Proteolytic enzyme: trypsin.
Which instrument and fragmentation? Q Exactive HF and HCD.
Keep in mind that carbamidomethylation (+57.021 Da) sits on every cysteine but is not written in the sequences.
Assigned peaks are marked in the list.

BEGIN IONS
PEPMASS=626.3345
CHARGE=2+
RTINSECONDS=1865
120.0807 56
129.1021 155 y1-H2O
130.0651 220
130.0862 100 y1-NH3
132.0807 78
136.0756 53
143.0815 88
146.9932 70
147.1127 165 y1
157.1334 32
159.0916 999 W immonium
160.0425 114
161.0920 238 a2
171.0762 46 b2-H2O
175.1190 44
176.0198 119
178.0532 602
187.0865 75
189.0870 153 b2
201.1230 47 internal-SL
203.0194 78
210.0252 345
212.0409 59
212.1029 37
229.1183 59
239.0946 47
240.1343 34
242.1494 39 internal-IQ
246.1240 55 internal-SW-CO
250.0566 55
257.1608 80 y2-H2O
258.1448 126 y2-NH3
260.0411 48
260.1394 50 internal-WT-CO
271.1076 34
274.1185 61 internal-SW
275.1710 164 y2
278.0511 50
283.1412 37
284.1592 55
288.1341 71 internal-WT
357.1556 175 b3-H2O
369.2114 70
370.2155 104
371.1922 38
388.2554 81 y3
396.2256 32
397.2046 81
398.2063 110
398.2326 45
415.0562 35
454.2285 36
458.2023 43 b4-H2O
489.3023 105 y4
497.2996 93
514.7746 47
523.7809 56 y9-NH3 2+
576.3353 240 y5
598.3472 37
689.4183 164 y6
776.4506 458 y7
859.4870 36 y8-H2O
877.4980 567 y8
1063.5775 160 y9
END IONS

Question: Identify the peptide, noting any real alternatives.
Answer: TSWTSLSTIQK (0.99)

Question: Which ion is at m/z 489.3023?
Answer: The ion at m/z 489.3023 is y4, corresponding to the last 4 residues (TIQK), charge 1+.

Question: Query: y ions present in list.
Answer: y1, y2, y3, y4, y5, y6, y7, y8 and y9.

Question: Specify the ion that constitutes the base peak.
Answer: The peak at m/z 159.0916 is assigned to W immonium, which represents the immonium ion of tryptophan.